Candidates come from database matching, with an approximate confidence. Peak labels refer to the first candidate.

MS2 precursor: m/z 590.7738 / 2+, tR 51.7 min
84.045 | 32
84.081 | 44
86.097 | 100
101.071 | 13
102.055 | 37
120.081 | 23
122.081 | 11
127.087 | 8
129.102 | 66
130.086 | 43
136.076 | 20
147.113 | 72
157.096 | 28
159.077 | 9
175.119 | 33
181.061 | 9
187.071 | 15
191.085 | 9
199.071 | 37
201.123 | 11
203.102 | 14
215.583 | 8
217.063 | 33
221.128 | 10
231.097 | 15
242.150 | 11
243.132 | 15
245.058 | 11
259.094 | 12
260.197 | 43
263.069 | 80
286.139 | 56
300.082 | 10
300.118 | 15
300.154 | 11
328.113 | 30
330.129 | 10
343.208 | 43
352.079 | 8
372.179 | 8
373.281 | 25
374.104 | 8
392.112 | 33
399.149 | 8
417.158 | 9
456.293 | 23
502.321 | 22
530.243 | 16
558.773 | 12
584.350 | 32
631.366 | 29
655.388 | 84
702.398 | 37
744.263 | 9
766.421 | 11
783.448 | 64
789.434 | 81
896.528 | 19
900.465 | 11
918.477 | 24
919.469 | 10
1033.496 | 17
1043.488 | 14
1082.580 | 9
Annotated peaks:
m/z 84.05: Imm-E-H2O
m/z 84.08: Imm-K-NH3
m/z 86.10: Imm-L/I
m/z 102.06: Imm-E
m/z 129.10: y1-H2O
m/z 130.09: y1-NH3
m/z 147.11: y1
m/z 199.07: b2-CH4SO
m/z 245.06: b2-H2O
m/z 260.20: y2
m/z 263.07: b2
m/z 328.11: b3-CH4SO
m/z 330.13: int. AEE
m/z 373.28: y3
m/z 374.10: b3-H2O
m/z 392.11: b3
m/z 417.16: int. ESAE
m/z 502.32: y4
m/z 558.77: precursor-CH4SO++
m/z 631.37: y5
m/z 702.40: y6
m/z 744.26: b7-CH4SO
m/z 789.43: y7
m/z 900.47: y8-H2O
m/z 918.48: y8
m/z 1033.50: y9
First choice: M[Oxidation]DESAEELLK (very high, 99%)
Formula: C48H81N11O21S
Error: +0.1 ppm
Cleavages seen: 9 of 9
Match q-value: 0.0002
Measured neutral mass: 1179.533 Da

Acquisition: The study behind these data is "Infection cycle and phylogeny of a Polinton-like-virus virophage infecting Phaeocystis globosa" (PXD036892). The study isolates and characterises a virophage (PgVV-14T) that co-infects the alga Phaeocystis globosa together with the giant virus PgV-14T. Proteomics was done on purified viral particles, a virophage-only lysate, and infected versus control cells at early, middle and late infection (4, 6 and 8 h). Sample conditions: method: Q Exactive HF. Protease for the digest: trypsin. MS/MS fragmentation: HCD.